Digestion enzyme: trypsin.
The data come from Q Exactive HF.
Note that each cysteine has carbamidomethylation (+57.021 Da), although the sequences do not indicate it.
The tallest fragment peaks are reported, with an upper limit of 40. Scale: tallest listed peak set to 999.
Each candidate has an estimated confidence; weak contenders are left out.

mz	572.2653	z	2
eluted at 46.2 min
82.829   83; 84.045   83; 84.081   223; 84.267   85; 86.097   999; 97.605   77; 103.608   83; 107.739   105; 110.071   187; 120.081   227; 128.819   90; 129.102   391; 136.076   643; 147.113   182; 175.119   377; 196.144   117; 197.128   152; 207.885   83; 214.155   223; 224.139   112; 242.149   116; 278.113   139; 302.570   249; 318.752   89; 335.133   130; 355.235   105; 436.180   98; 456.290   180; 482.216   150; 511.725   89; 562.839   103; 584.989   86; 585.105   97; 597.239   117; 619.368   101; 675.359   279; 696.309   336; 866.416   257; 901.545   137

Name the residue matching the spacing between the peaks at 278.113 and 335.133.
Here the gap is 57.020, a match for glycine (G) with its residue mass of 57.021.

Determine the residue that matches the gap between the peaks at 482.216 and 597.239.
Measured gap 115.023 versus residue mass 115.027: a match to aspartate (D).

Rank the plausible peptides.
YNGIVDCFR
Chance of being right: 0.99

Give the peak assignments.
86.097 Imm-L/I, 120.081 Imm-F, 136.076 Imm-Y, 175.119 y1, 278.113 b2, 335.133 b3, 482.216 y3, 597.239 y4, 696.309 y5, 866.416 y7